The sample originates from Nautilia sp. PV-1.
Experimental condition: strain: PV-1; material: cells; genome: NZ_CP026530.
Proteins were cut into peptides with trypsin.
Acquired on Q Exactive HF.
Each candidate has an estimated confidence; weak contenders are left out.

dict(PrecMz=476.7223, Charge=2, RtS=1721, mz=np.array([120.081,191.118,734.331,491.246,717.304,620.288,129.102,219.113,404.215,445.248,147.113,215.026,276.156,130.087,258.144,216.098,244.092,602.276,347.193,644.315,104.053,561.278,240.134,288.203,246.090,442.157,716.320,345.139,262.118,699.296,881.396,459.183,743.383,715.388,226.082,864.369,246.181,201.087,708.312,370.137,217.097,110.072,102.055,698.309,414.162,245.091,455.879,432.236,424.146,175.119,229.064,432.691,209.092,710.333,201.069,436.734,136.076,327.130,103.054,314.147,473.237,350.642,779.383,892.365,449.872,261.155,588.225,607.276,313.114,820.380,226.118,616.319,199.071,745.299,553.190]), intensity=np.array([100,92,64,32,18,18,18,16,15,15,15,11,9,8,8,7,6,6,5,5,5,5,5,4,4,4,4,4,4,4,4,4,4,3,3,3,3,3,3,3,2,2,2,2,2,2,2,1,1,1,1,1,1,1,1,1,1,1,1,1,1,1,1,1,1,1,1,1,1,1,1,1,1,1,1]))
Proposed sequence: AFNESGAEK - confident
Mods: none
Theoretical neutral mass: 951.4298 Da
Explained intensity: 79%
From protein: 3-isopropylmalate dehydratase large subunit (leuC, B9L6Y8)
Neutral mass: 951.430 Da
Order not shown by the fragments: none
Ions assigned:
102.06 → immonium E
120.08 → immonium F
129.10 → y1-H2O+
130.09 → y1-NH3+
147.11 → y1+
191.12 → a2+
201.09 → internal-AE
216.10 → internal-SGA
219.11 → b2+
226.08 → internal-NE-H2O
244.09 → internal-NE
258.14 → y2-H2O+
262.12 → internal-FN
276.16 → y2+
345.14 → internal-ESGA
347.19 → y3+
404.22 → y4+
432.69 → y8-NH3++
473.24 → y5-H2O+
491.25 → y5+
602.28 → y6-H2O+
620.29 → y6+
716.32 → y7-H2O+
717.30 → y7-NH3+
734.33 → y7+
864.37 → y8-NH3+
881.40 → y8+